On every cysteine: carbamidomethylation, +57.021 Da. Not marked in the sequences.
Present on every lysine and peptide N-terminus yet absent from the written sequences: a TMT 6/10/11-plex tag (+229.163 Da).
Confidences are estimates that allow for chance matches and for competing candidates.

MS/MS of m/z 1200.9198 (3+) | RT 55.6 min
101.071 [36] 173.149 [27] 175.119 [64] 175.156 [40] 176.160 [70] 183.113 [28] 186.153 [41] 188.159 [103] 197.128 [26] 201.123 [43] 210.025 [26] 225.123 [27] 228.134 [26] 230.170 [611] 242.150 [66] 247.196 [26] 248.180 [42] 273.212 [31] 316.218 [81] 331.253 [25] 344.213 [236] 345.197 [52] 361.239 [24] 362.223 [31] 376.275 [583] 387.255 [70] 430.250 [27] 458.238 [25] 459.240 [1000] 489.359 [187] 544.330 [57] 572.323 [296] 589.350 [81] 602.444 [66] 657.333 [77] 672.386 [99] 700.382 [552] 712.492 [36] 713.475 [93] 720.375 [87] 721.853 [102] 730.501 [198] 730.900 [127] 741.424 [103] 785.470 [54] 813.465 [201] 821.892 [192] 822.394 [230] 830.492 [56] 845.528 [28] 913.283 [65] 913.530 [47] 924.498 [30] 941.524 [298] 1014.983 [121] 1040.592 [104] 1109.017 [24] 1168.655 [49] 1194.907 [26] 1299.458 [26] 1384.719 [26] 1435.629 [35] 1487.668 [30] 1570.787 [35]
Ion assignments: nothing assigned
Peptide call: no peptide assigned

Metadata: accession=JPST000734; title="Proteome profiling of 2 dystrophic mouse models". The origin of the sample is Mus musculus. The peptides come from proteins digested with trypsin. The measurements used Q Exactive as the mass spectrometer and HCD for fragmentation.